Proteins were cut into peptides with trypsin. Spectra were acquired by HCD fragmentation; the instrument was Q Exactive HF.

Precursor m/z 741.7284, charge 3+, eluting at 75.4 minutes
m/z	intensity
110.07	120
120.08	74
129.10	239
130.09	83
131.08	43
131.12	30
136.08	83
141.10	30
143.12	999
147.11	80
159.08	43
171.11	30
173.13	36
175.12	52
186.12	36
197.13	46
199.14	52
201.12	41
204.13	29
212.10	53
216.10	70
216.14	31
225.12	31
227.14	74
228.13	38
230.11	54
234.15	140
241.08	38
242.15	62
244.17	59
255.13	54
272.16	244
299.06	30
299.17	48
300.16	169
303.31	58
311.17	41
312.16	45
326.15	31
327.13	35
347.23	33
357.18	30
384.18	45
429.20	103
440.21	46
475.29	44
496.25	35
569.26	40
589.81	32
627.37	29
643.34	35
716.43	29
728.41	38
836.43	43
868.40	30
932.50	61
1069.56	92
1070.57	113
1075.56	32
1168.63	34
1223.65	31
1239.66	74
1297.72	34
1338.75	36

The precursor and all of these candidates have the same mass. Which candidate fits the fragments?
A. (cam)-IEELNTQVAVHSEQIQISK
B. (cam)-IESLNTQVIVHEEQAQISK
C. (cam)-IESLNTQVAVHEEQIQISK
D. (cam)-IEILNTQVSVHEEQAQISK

(cam)-IEELNTQVAVHSEQIQISK, listed as A. Count the b and y ions that match: 13 for A, 6 for B, 7 for C and 6 for D.

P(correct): 0.85
Ion assignments: 110.07 Imm-H, 129.10 y1-H2O, 130.09 y1-NH3, 143.12 a1, 147.11 y1, 171.11 b1, 173.13 int(IS-CO), 201.12 int(IS), 212.10 int(TQ-H2O), 216.10 int(NT), 216.14 y2-H2O, 228.13 int(LN), 230.11 int(TQ), 234.15 y2, 242.15 int(QI), 272.16 a2, 299.17 int(QVA), 300.16 b2, 347.23 y3, 357.18 int(ELN), 429.20 b3, 475.29 y4, 716.43 y6, 868.40 b7-NH3, 932.50 y8, 1069.56 y9, 1070.57 y9 iso1, 1168.63 y10, 1239.66 y11, 1338.75 y12